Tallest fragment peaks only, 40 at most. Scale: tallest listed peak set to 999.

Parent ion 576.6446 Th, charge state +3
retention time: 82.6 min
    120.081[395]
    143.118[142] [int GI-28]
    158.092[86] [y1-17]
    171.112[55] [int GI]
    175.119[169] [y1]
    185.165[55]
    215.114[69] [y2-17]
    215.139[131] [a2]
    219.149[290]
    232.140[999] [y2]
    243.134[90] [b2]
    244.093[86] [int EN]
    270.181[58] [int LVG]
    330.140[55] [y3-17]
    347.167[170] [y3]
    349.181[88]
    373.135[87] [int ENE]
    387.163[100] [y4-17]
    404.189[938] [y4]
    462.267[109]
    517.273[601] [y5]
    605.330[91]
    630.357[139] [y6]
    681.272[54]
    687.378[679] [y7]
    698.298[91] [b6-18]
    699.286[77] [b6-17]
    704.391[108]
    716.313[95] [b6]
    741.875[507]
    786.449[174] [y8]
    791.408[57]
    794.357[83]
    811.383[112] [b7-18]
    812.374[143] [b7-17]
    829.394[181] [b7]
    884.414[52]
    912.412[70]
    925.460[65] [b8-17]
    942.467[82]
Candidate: LENEETLLVGILGN[+0.9840]GR (0.99)
Modified residues: deamidation on N14
Precursor error: +1.1 ppm
Backbone bonds with an ion: 11 of 15
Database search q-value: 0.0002
Neutral mass: 1726.912 Da
Residues the ladder does not order: L1-E2, N3-T6

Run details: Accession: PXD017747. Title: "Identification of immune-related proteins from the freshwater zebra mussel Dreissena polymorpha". Organism: Dreissena polymorpha. Proteolysis: trypsin. Spectra were acquired on Q Exactive HF.